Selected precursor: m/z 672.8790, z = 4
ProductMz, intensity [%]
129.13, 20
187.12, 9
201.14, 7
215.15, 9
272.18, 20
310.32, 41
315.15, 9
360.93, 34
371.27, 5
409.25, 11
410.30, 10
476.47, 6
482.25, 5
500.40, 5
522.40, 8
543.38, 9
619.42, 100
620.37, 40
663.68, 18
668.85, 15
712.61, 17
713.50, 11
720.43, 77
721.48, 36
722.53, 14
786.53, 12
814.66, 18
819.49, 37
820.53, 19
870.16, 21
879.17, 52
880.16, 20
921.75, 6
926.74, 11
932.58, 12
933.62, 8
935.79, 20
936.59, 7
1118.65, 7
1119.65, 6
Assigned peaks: {"215.15": "a2", "272.18": "y2", "310.32": "y5^2", "360.93": "y6^2", "371.27": "b3", "409.25": "y3", "482.25": "b4-18", "500.40": "b4", "522.40": "y4", "543.38": "b15^3", "619.42": "y5", "620.37": "y5 isotope", "720.43": "y6", "721.48": "y6 isotope", "814.66": "b15^2", "819.49": "y7", "820.53": "y7 isotope", "870.16": "b16-18^2", "879.17": "b16^2", "926.74": "b17-18^2", "932.58": "y8", "933.62": "y8 isotope", "935.79": "b17^2", "1118.65": "y10", "1119.65": "y10 isotope"}
Best hit: ELKELVKELSSSVQGELVTPLHPR
Probability correct: 99%
Monoisotopic mass: 2687.4858 Da | Bond coverage: 11 of 23 | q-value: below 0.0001 | Protein: Pleckstrin homology domain-containing family G member 3 (Plekhg3, Q4VAC9) | Location: 1003-1026 | Organism: Mus musculus | Observed mass: 2687.487 Da

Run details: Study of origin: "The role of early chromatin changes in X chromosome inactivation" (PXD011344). In terms of species, the sample is from Mus musculus. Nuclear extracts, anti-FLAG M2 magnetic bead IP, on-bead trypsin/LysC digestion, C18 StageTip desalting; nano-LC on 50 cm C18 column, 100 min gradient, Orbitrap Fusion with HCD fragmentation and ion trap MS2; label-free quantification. Sample details: strain: TX1072 female embryonic stem cell line or derived clone; material: embryonic stem cell nuclear extract; extract: anti-FLAG immunoprecipitation, on-bead digest. The proteins underwent trypsin digestion. The peptide ions were fragmented by HCD; the mass spectrometer was Orbitrap Fusion. MS2 resolution: low (0.5 m/z tolerance).